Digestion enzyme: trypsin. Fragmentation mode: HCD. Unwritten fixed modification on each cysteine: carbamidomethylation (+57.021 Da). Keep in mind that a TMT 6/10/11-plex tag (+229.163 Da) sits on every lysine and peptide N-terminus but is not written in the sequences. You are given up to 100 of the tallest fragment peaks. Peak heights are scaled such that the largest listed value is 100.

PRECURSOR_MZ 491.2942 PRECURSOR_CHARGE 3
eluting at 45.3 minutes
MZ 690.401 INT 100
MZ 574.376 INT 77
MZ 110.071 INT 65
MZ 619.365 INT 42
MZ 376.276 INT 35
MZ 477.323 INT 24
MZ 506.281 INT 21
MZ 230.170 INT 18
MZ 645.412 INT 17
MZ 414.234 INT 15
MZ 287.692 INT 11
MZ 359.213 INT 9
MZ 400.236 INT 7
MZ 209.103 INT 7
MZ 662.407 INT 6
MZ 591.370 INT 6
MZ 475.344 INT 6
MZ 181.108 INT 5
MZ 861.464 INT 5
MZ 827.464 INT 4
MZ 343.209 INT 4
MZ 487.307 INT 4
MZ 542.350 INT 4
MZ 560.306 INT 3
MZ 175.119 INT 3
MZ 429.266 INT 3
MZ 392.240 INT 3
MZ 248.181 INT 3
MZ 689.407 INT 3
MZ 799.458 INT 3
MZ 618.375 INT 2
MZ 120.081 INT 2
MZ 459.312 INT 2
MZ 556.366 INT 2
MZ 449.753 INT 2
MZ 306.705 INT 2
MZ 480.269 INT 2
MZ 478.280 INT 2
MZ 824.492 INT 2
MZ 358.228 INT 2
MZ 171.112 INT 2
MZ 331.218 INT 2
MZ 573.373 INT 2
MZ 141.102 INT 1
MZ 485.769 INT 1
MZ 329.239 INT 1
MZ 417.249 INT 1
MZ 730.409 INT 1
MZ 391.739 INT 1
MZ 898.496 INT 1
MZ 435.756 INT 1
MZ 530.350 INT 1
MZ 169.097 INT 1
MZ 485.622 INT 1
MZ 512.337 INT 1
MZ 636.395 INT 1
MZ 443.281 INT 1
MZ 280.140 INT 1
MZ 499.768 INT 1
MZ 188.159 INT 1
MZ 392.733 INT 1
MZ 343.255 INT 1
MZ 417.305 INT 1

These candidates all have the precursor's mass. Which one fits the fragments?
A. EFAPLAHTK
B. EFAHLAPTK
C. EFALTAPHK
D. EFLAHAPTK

D
Matched b and y ions per candidate: 5 for A, 11 for B, 5 for C and 14 for D.

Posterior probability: 99%
Assignments: {"110.071": "H immonium", "120.081": "F immonium", "141.102": "int(AP-CO)", "169.097": "int(AP)", "181.108": "int(AH-CO)", "209.103": "int(AH)", "230.170": "cleaved tag", "280.140": "int(AHA)", "287.692": "y(3)++", "331.218": "a(1)", "359.213": "b(1)", "376.276": "y(1)", "391.739": "y(5)++", "414.234": "b(5)++", "449.753": "b(6)++", "459.312": "y(2)-H2O", "477.323": "y(2)", "485.622": "precursor-NH3+++", "506.281": "b(2)", "556.366": "y(3)-H2O", "574.376": "y(3)", "591.370": "a(3)", "619.365": "b(3)", "645.412": "y(4)", "662.407": "a(4)", "690.401": "b(4)", "827.464": "b(5)", "898.496": "b(6)"}